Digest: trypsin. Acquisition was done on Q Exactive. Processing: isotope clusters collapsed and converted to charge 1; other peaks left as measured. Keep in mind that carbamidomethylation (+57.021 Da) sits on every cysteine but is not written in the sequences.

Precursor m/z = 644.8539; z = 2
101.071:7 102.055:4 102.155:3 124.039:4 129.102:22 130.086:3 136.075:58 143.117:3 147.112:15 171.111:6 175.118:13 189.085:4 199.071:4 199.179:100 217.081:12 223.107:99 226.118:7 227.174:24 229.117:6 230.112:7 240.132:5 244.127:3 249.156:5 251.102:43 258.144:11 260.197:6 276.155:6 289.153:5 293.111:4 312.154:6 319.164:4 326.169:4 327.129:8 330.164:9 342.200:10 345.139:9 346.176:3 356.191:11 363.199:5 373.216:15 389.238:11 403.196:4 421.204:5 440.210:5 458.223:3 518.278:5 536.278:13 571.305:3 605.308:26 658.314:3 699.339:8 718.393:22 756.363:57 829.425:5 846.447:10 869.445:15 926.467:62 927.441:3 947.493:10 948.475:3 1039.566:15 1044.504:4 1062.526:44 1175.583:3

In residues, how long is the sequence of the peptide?
Its length is 11 residues.

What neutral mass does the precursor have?
Multiplying (m/z − 1.00728) by 2 gives a neutral mass of 1287.693 Da.

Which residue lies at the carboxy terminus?
Lysine, K.

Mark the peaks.
Q immonium 101.07
E immonium 102.06
y1-H2O 129.10
y1-NH3 130.09
y1 147.11
a2 199.18
b2 227.17
y2-H2O 258.14
y2 276.16
int LDT-H2O 312.15
int DTQ-H2O 327.13
int LDT 330.16
b3 342.20
int DTQ 345.14
y3 389.24
int LDTQ 458.22
y4 518.28
b5 571.31
y5 605.31
y6 718.39
y7-NH3 829.43
y7 846.45
y8 947.49
y9-H2O 1044.50
y9 1062.53

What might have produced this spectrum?
LLDTQISELEK - firm, 99%

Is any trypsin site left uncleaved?
None were missed.

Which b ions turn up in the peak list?
b2, b3 and b5.

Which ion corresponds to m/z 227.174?
At m/z 227.174 the ion is b2, which denotes the first 2 residues (LL), charge 1+.